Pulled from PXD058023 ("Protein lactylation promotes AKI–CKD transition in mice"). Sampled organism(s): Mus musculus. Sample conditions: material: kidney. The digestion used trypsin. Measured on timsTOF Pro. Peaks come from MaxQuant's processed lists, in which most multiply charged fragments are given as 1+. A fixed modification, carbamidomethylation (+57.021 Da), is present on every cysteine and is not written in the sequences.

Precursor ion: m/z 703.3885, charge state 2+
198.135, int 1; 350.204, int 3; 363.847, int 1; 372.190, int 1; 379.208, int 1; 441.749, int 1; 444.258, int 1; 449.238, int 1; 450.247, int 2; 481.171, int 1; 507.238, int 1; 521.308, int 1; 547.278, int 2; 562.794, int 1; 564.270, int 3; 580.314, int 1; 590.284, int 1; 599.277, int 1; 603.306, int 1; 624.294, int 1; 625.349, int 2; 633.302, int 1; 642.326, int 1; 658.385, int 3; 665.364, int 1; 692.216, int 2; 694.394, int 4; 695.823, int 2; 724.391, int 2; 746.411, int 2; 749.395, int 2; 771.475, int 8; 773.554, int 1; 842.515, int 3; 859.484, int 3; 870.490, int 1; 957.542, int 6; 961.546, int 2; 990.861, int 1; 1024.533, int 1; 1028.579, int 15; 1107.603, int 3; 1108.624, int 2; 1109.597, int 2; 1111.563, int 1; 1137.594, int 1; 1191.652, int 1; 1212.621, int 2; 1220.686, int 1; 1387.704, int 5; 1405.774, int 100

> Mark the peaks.
y6 771.475, y7 +A 842.515, y8 +D 957.542, y9 +A 1028.579, y10 +Y 1191.652, b3 +K(hib)YA 449.238, b4 +D 564.270, prec 1405.774

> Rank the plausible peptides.
K(hib)YADALQEIIR (0.90)

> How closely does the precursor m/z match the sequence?
Error in ppm: +0.8 (calculated m/z 703.3879).

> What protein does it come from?
Sulfide:quinone oxidoreductase, mitochondrial (Sqor, Q9R112), residues 241 to 251.

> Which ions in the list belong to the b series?
b3 and b4.

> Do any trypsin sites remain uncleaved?
The peptide contains none.